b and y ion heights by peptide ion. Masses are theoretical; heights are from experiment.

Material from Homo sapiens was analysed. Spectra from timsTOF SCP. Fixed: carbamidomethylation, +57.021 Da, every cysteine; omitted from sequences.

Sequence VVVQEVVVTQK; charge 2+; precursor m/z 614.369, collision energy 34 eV
376.22 56 y3
475.29 94 y4
555.31 100 b5
574.36 42 y5
673.42 78 y6
802.47 96 y7
930.53 59 y8

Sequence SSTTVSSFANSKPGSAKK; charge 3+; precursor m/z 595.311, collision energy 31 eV
377.17 53 b4
494.28 100 y10^2
587.35 52 y6
611.33 71 y12^2
654.85 49 y13^2
704.38 91 y14^2
754.91 70 y15^2
805.43 91 y16^2
916.52 35 y9
982.45 23 b10

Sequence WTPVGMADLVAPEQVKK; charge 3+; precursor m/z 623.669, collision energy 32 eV
288.13 79 b2
374.28 79 y3
385.19 87 b3
400.24 75 y7^2
484.26 88 b4
502.33 41 y4
693.38 92 y13^2
728.43 52 y6
742.91 75 y14^2
791.44 88 y15^2
799.47 100 y7
858.38 69 b8
1011.62 77 y9
1126.65 45 y10

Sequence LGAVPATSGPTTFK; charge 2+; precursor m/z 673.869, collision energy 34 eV
242.15 36 b3
294.18 4 y2
341.22 22 b4
395.23 14 y3
438.27 16 b5
509.31 9 b6
593.33 34 y5
610.36 11 b7
650.35 14 y6
697.39 11 b8
737.38 13 y7
754.41 8 b9
838.43 25 y8
909.47 16 y9
1006.52 100 y10
1105.59 6 y11
1176.63 5 y12

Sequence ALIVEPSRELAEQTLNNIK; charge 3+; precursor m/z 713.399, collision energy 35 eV
260.20 22 y2
298.21 44 b3
374.24 25 y3
397.28 43 b4
488.28 30 y4
498.28 53 b9^2
526.32 23 b5
601.37 43 y5
623.38 25 b6
702.41 21 y6
714.89 22 y12^2
806.94 100 y14^2
825.96 21 b15^2
830.47 24 y7
871.46 26 y15^2
920.99 52 y16^2
959.52 5 y8
977.53 37 y17^2
995.55 20 b9
996.54 13 b18^2
1030.55 17 y9
1108.64 12 b10
1179.67 24 b11

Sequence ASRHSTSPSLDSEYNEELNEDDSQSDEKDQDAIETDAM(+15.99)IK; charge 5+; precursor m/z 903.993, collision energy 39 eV
260.20 45 y2
407.23 72 y3
456.22 94 b9^2
478.27 47 y4
570.28 42 b11^2
593.30 99 y5
613.79 97 b12^2
678.31 94 b13^2
694.34 41 y6
727.35 24 b7
759.84 76 b14^2
811.88 80 y14^2
816.87 82 b15^2
823.39 100 y7
824.40 74 b8
881.39 7 b16^2
912.91 63 y16^2
945.91 48 b17^2
1059.47 63 b19^2
1135.48 23 y20^2
1257.03 45 y22^2
1313.57 61 y23^2

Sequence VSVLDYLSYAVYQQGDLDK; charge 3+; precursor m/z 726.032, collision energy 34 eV
514.29 40 b5
547.27 49 y5
675.33 37 y6
790.43 32 b7
803.39 34 y7
877.47 100 b8
966.45 72 y8